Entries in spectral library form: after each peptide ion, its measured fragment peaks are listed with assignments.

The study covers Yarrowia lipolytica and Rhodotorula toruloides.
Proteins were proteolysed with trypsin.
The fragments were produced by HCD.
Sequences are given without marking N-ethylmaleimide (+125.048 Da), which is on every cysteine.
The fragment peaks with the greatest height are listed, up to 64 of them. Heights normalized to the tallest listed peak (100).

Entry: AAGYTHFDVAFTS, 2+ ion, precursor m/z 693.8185
110.071 5 imm(H)
115.085 6 a2
118.521 4
120.080 45 imm(F)
127.072 3
129.102 3
136.074 15 imm(Y)
169.096 4
171.075 9
175.118 5
177.707 4
178.324 19
185.852 4
186.122 24
189.086 13 y2-H2O
200.102 7 b3
201.123 6
207.096 42 y2
207.116 8
214.117 17
221.127 7 internal FT-CO
249.122 15 internal FT
266.912 4
285.155 16
288.201 12
302.150 6
320.165 6
336.157 8 y3-H2O
339.317 5
354.162 6 y3
421.155 5
467.718 6
481.719 6 b9 2+
576.772 8
601.085 5
631.320 9
634.163 6
639.089 5
641.296 12 b12 2+
675.353 5
684.322 7
684.812 31 precursor-H2O 2+
717.342 6
748.340 11 b7
818.384 6
863.366 18 b8
886.943 5
891.401 6
922.465 8
962.432 35 b9
1030.438 20
1033.471 100 b10
1092.622 8
1101.480 22
1152.546 9 a11
1172.510 37
1180.541 54 b11
P(correct): 0.99

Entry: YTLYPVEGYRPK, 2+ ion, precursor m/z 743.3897
117.650 3
120.080 9
129.102 4 y1-H2O
131.874 4
136.075 17 imm(Y)
138.054 3
147.112 5 y1
158.697 3
158.871 3
173.867 3
175.119 4
178.311 6
178.327 9
180.981 4
189.232 3
197.129 4 internal PV
207.396 4
210.546 4
219.080 6
233.128 7
237.122 6 a2
244.163 4 y2
247.107 14 b2-H2O
249.159 6
258.199 4
265.118 5 b2
276.886 4
283.143 11
319.199 7
360.191 33 b3-H2O
378.201 7 b3
421.179 5
473.259 16 y8 2+
513.278 7
546.733 9
554.791 13 y9 2+
571.291 7
582.251 10
620.352 11 y5
641.316 5
661.349 7
721.682 10
732.390 18
749.386 9 y6
761.298 8
803.426 23
817.419 7
916.500 13
945.357 4
945.514 100 y8
1021.401 6
1092.470 10
1108.573 17 y9
1134.584 7
1163.478 9
1164.502 11
1173.532 8
1174.522 13
1311.553 7
1336.151 5
P(correct): 0.99

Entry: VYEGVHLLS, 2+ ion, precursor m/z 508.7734
110.071 6 imm(H)
129.102 2
136.076 49 imm(Y)
159.093 2
173.092 2
175.119 3
178.318 4
199.180 2 internal LL-CO
201.087 2
219.134 4 y2
227.175 5 internal LL
235.144 100 y4 2+
251.151 5 internal HL
263.139 35 b2
263.171 2
265.118 3 internal YE-CO
272.172 6
293.114 6 internal YE
294.157 5 internal GVH
343.169 6 b6 2+
364.234 3 internal HLL
377.193 2
385.716 2
392.183 3 b3
392.719 2
399.712 8 b7 2+
405.189 4
407.240 6 internal GVHL
414.748 2
423.200 10 internal EGVH
437.276 2
442.257 9
456.258 2 b8 2+
458.252 4
459.245 9 y8 2+
469.276 11 y4
518.273 5
520.324 11
536.285 23
571.327 2
572.335 2
586.266 4
607.358 2 y6-H2O
621.371 4
625.367 20 y6
631.359 7
649.368 28
649.478 2
685.332 7 b6
688.392 3
699.347 11
736.400 22 y7-H2O
754.410 64 y7
784.430 2
787.429 2
789.463 5
798.415 12 b7
803.436 2
812.432 12
815.482 4
902.390 2
911.502 4 b8
917.474 41 y8
918.454 2
P(correct): 0.99

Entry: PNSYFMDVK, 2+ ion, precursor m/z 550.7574
120.081 13 imm(F)
129.102 27 y1-H2O
130.086 15 y1-NH3
136.075 11 imm(Y)
147.113 41 y1
167.082 12
178.314 5
184.108 15 a2
212.103 51 b2
228.171 6 y2-H2O
246.181 100 y2
246.210 5
262.086 5
270.191 5
281.125 5 b3-H2O
299.135 19 b3
318.203 5
341.266 5
361.209 18 y3
365.145 5 internal NSY
369.261 14
390.214 6
394.145 14 internal FMD
417.178 24
425.153 5
434.208 5
445.171 7 b4-NH3
462.200 8 b4
483.248 8
491.762 9
492.250 27 y4
497.321 6
528.279 16
533.246 7
541.301 5
541.751 18 precursor-H2O 2+
542.246 32 precursor-NH3 2+
544.603 6
562.262 11
567.325 6
592.241 7 b5-NH3
597.234 5
609.270 6 b5
639.318 60 y5
644.238 6
675.347 8
738.415 22
740.292 5
773.411 7
797.341 20
802.380 23 y6
829.432 16
830.430 37
837.321 7 b7-H2O
838.311 9 b7-NH3
852.503 5
855.334 39 b7
871.406 5 y7-H2O
889.412 95 y7
929.499 7
985.469 8
986.497 23
1003.456 83 y8
1010.506 5
P(correct): 0.99

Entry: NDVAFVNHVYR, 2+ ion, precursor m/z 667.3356
110.071 5 imm(H)
111.722 3
120.080 6 imm(F)
167.045 2
175.119 9 y1
178.312 3
184.072 6
185.055 3
187.108 3 internal DV-CO
201.124 2
202.082 12 a2
209.103 2
212.066 4 b2-H2O
215.102 2 internal DV
219.113 2 internal AF
230.077 63 b2
252.109 2 internal NH
270.110 2
276.174 2
284.124 2
286.139 2 internal DVA
294.108 3
301.151 6 a3
311.136 4 b3-H2O
312.119 7 b3-NH3
318.182 3 internal VAF
329.146 54 b3
338.182 11 y2
351.177 2 internal VNH
383.156 4 b4-NH3
394.214 2 y6 2+
400.183 17 b4
437.251 8 y3
467.749 10 y7 2+
502.232 3
503.267 15 y8 2+
520.256 2
530.221 2 b5-NH3
547.251 5 b5
552.283 3
552.802 16 y9 2+
574.310 11 y4
610.315 8 y10 2+
615.306 4
639.327 5
649.319 3
650.306 4
654.297 2
658.331 2 precursor-H2O 2+
658.824 12 precursor-NH3 2+
671.327 3 y5-NH3
688.353 36 y5
770.402 2 y6-NH3
787.421 42 y6
834.411 8
897.422 2 b8
917.465 4 y7-NH3
934.489 65 y7
988.494 5 y8-NH3
996.482 2 b9
1005.525 100 y8
1015.508 4
1104.593 17 y9
1229.624 2
P(correct): 0.99